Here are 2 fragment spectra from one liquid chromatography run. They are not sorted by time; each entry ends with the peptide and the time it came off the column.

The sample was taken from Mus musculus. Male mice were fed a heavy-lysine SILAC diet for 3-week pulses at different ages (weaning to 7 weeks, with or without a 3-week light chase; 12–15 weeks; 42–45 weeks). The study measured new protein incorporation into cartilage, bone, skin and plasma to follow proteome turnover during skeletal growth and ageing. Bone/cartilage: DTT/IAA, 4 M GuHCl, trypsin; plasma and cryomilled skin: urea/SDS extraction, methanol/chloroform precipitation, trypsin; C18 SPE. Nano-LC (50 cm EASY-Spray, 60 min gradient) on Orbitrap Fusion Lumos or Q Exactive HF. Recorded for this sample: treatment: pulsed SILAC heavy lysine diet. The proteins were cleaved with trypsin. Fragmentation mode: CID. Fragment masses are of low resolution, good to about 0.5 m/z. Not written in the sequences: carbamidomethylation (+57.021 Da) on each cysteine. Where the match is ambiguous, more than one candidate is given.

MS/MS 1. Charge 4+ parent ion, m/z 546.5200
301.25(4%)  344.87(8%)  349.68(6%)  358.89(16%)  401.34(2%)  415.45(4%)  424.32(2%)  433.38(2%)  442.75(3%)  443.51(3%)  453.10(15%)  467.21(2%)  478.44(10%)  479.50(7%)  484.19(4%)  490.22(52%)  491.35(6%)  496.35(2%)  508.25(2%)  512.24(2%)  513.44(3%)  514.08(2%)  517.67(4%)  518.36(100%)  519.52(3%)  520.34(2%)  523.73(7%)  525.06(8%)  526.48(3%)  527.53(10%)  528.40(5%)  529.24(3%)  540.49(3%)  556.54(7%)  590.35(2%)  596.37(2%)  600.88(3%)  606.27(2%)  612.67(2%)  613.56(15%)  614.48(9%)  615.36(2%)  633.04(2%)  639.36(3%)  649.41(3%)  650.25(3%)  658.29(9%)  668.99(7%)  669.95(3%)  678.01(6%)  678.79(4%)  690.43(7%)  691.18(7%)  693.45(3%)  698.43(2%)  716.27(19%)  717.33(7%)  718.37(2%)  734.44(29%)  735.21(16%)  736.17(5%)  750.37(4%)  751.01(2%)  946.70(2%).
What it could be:
1. GGPGSRGFP[Oxidation]GADGVAGPKGPSGER 0.90
Fragment annotation: b8^2 358.89; y10^2 478.44; y16^3 490.22; b6 512.24; y14^2 649.41; y21^3 658.29; y15^2 678.01; b8 716.27; b8 isotope 717.33; y16^2 734.44
Eluted at 27.6 min

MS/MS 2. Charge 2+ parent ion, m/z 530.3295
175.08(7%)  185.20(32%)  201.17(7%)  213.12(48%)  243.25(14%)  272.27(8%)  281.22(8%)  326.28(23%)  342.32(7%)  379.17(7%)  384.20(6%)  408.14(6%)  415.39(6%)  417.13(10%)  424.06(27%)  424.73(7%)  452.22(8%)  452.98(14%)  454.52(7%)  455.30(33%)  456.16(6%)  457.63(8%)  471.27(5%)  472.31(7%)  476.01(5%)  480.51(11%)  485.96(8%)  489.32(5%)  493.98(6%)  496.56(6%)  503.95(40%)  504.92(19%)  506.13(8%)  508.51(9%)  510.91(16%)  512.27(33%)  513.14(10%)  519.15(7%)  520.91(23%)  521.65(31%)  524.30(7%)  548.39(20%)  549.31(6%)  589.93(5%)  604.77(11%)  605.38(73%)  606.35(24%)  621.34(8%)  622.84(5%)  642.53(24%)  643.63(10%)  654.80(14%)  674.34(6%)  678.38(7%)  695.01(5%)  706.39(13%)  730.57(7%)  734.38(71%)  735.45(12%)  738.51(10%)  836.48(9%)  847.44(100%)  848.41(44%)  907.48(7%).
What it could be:
1. VLLEGPGGLAK[Label:13C(6)] 0.99
Fragment annotation: a2 185.20; b2 213.12; b3 326.28; b4 455.30; b4 isotope 456.16; b5 512.27; b5 isotope 513.14; p-H2O^2 521.65; y6 548.39; y6 isotope 549.31; y7 605.38; y7 isotope 606.35; y8 734.38; y8 isotope 735.45; b9 836.48; y9 847.44; y9 isotope 848.41; b10 907.48
Eluted at 41.1 min